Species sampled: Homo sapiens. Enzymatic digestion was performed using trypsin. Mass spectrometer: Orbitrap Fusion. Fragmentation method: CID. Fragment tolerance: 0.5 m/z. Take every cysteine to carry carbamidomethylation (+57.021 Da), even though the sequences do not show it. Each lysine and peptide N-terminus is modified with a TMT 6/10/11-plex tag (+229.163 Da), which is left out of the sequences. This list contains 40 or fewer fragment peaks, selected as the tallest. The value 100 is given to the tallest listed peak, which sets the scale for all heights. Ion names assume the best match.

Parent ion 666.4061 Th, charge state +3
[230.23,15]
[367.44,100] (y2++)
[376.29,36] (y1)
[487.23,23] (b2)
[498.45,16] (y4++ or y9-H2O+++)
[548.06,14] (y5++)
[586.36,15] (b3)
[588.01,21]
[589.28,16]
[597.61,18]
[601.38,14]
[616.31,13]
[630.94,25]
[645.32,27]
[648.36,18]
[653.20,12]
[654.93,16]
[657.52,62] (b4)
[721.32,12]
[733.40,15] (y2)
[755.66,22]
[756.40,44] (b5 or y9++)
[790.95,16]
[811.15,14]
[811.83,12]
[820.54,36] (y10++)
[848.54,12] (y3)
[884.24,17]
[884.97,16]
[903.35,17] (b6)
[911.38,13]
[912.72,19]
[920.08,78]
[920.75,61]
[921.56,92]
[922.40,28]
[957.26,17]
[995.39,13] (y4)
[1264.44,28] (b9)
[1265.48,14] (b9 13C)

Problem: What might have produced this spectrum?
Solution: QEVAVFVFDKK
Estimated confidence: high
Other possibilities: n/a

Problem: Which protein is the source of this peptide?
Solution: SCY1-like protein 2 (SCYL2, Q6P3W7), residues 59 to 69.

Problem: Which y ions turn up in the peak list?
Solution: y1, y2, y3, y4, y5 and y10.